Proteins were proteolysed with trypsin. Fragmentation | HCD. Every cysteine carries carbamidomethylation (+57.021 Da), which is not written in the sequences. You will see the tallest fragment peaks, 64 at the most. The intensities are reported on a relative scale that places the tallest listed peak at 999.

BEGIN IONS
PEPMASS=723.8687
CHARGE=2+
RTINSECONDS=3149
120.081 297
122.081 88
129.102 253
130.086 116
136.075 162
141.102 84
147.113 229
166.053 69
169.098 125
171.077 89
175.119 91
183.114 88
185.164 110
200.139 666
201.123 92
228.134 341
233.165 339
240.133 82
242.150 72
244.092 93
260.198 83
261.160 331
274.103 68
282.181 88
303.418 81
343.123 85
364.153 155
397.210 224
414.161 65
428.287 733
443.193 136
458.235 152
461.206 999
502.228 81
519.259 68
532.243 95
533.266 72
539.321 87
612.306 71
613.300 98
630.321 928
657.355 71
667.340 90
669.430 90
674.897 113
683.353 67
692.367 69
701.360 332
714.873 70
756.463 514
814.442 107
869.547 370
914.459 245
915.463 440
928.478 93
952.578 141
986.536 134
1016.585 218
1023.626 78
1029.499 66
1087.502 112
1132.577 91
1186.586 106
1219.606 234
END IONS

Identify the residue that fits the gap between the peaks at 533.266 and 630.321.
For a gap of 97.055, the match is proline (P), with residue mass 97.053.

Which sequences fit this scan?
NISGFNLAPGQNSK
Confidence: 0.99

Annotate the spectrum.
{"imm F": 120.08, "y1-H2O": 129.10, "y1-NH3": 130.09, "y1": 147.11, "a2": 200.14, "b2": 228.13, "internal LAP": 282.18, "y4-H2O": 458.24, "b5-NH3": 502.23, "b5": 519.26, "y5": 533.27, "y6-H2O": 612.31, "y6-NH3": 613.30, "y6": 630.32, "y7-H2O": 683.35, "y7": 701.36, "precursor-H2O++": 714.87, "y8": 814.44, "y9": 928.48, "y11": 1132.58, "y12": 1219.61}
Apparently also in the isolation window: GDTSAM[Oxidation]ISLQPALK/2 at m/z 724.38, with y2 260.20, b3 274.10, y4 428.29, y6 669.43, y7 756.46, y8 869.55, y9 1016.59